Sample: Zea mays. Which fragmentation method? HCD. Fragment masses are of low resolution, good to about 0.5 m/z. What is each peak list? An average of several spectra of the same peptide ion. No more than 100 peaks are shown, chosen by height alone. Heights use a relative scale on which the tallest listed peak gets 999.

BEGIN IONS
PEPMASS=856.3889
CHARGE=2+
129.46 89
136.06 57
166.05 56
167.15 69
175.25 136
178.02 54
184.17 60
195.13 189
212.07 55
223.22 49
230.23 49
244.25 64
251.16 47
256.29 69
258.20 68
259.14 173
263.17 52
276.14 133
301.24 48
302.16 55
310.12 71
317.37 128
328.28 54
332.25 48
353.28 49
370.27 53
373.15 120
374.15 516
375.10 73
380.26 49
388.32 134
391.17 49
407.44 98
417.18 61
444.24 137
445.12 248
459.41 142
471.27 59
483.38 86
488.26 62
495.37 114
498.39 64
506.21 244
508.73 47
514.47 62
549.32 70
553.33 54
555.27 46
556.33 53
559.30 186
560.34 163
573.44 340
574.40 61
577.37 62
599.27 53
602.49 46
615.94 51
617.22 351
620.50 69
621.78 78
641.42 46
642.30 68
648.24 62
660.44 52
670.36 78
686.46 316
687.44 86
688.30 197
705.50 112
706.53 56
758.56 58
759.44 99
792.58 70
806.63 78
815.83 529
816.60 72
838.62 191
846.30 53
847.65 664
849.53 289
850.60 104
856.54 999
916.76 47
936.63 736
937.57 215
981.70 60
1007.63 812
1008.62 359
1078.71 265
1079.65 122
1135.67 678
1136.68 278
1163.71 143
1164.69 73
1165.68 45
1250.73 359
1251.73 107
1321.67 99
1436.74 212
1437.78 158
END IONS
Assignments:
- 136.06: imm. Y
- 175.25: y(1)+
- 258.20: b(2)-H2O+
- 259.14: b(2)-NH3+
- 276.14: b(2)+
- 317.37: y(3)+
- 370.27: y(4)-H2O+
- 373.15: b(3)-H2O+
- 374.15: b(3)-NH3+
- 375.10: b(3)-NH3+ isotope
- 388.32: y(4)+
- 391.17: b(3)+
- 444.24: b(4)-H2O+
- 459.41: y(5)+
- 495.37: y(10)-H2O++
- 549.32: a(5)+
- 556.33: y(6)-NH3+
- 559.30: b(5)-H2O+
- 573.44: y(6)+
- 574.40: y(6)+ isotope
- 577.37: b(5)+
- 686.46: y(7)+
- 687.44: y(7)+ isotope
- 688.30: b(7)-NH3+
- 759.44: b(8)-NH3+
- 792.58: y(16)++
- 846.30: b(9)-NH3+
- 847.65: precursor-H2O++
- 849.53: y(8)+
- 850.60: y(8)+ isotope
- 936.63: y(9)+
- 937.57: y(9)+ isotope
- 1007.63: y(10)+
- 1008.62: y(10)+ isotope
- 1078.71: y(11)+
- 1079.65: y(11)+ isotope
- 1135.67: y(12)+
- 1136.68: y(12)+ isotope
- 1250.73: y(13)+
- 1251.73: y(13)+ isotope
- 1321.67: y(14)+
- 1436.74: y(15)+
- 1437.78: y(15)+ isotope
Leading candidate: QM(ox)DADGAASYINAAAAR
Chance of being right: 0.99
Molecular formula: C69H110N22O27S; Order taken from the database: none